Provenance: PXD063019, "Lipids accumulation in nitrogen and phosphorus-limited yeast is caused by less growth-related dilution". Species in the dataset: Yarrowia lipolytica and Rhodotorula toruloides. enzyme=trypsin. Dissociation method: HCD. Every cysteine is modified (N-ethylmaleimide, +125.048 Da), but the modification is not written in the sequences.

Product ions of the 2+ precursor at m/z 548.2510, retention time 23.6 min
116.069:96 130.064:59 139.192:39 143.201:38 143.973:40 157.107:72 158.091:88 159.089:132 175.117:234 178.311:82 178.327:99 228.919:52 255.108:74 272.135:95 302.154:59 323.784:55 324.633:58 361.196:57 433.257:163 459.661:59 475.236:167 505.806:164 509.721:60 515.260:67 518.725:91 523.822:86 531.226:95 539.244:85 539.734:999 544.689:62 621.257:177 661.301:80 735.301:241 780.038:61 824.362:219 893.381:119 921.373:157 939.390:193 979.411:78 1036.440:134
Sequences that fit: {"RDYGENWR": "99%"}
Error: -1.7 ppm
Explained intensity: 64%
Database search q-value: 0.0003
Neutral mass: 1094.487 Da
Interpreted peaks:
y1: 175.117
y2: 361.196
y3: 475.236
y5: 661.301
y6: 824.362
y7: 939.390
b2: 272.135
b5: 621.257
b6: 735.301
b7: 921.373
y1-H2O: 157.107
y1-NH3: 158.091
b2-NH3: 255.108
a7: 893.381
precursor-H2O²⁺: 539.244
precursor-NH3²⁺: 539.734
immonium W: 159.089